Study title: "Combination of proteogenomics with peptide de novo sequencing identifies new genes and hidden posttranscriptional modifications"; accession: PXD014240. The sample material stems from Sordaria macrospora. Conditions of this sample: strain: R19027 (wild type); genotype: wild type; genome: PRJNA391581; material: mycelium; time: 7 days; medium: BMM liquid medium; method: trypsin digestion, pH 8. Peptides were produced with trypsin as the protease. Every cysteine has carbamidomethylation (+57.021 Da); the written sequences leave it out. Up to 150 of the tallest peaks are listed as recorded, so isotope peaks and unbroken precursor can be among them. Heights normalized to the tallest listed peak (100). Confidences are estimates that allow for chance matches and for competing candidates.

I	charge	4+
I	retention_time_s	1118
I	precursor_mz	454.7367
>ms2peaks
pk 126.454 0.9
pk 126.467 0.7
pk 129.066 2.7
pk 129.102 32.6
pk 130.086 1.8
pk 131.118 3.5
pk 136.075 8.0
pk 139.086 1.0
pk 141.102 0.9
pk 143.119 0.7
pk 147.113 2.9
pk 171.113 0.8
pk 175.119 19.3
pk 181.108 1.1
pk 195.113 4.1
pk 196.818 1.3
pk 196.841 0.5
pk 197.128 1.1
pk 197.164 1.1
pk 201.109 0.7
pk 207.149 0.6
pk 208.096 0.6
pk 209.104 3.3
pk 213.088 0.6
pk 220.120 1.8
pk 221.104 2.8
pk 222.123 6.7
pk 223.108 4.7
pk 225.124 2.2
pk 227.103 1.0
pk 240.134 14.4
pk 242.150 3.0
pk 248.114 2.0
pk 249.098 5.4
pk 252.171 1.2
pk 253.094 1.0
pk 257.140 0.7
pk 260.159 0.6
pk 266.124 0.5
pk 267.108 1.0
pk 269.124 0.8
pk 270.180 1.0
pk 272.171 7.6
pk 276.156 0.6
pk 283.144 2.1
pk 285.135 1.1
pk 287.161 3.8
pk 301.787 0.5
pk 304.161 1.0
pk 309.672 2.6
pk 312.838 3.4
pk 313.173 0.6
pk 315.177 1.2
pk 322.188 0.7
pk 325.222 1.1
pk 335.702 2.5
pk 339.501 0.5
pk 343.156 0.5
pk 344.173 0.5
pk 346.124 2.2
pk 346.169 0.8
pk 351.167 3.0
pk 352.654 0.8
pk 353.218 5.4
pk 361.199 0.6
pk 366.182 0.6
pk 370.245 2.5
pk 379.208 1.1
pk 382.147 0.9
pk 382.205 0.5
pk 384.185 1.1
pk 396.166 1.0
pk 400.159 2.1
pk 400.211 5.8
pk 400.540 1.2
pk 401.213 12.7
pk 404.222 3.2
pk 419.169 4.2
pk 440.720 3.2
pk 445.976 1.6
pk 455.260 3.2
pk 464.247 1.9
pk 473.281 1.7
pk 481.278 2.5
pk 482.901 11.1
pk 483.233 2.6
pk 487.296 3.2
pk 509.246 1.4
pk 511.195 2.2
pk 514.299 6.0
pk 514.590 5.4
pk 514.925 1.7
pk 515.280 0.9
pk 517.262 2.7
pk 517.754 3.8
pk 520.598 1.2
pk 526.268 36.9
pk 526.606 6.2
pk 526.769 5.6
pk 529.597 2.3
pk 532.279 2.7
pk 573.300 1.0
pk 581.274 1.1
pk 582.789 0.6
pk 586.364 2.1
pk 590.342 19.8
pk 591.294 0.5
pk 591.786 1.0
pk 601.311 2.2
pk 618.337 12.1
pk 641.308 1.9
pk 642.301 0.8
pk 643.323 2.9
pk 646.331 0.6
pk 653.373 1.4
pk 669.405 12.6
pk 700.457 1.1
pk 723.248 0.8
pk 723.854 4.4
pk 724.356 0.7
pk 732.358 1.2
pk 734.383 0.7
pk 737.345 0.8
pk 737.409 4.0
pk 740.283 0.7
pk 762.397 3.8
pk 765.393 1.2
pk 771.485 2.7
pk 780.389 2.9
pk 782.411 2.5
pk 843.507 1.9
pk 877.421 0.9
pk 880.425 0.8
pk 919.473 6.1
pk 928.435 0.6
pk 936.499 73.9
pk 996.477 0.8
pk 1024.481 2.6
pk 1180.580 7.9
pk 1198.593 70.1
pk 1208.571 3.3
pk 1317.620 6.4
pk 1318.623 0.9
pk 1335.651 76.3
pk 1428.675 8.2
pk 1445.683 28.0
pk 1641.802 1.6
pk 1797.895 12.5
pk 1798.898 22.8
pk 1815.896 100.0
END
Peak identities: y_1+ at 175.119, y_2+ at 304.161, y_3+ at 401.213, y_3++ at 201.109, y_4+ at 514.299, y_5++ at 335.702, y_7+ at 936.499, y_7+++ at 312.838, y_8++ at 526.268, y_9+ at 1198.593, y_10+ at 1335.651, y_11++ at 732.358, b_2+ at 240.134, b_3+ at 353.218, b_4+ at 481.278, b_5+ at 618.337, b_5++ at 309.672, b_6+ at 765.393, b_7+ at 880.425, b_7++ at 440.720, b_8++ at 509.246, b_13+ at 1641.802, y_3-NH3+ at 384.185, y_5-NH3+ at 653.373, y_6-NH3+ at 782.411, y_7-NH3+ at 919.473, y_8-H2O++ at 517.262, y_8-NH3++ at 517.754, y_9-H2O+ at 1180.580, y_9-NH3++ at 591.294, y_11-H2O+ at 1445.683, y_11-NH3++ at 723.854, y_12-NH3++ at 780.389, b_2-H2O+ at 222.123, b_2-NH3+ at 223.108, b_4-NH3+ at 464.247, b_5-NH3+ at 601.311, a_3+ at 325.222, a_5+ at 590.342, a_6+ at 737.409, int PE at 227.103, int LQ at 242.150, int HE-H2O at 249.098, int DH at 253.094, int HF-CO at 257.140, int QH at 266.124, int HE at 267.108, int HF at 285.135, int KLQ at 370.245, int LQH at 379.208, int HFD at 400.159, y_7+++ M+1 at 313.173, y_8++ M+1 at 526.769, y_11-NH3++ M+1 at 724.356
Likeliest peptide: (-17.03)-QKLQHFDHERIPER
Estimated probability: 0.99
Mods: cyclisation to pyroglutamate on the N-terminus | Calculated monoisotopic mass: 1814.9176 Da | Precursor mass error: +0.0 ppm | Backbone bonds with an ion: 12 of 13 | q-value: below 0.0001 | Protein: Catalase (SMACR_06468, A0A8S8ZN54) | Taxon: Sordaria macrospora | Measured neutral mass: 1814.918 Da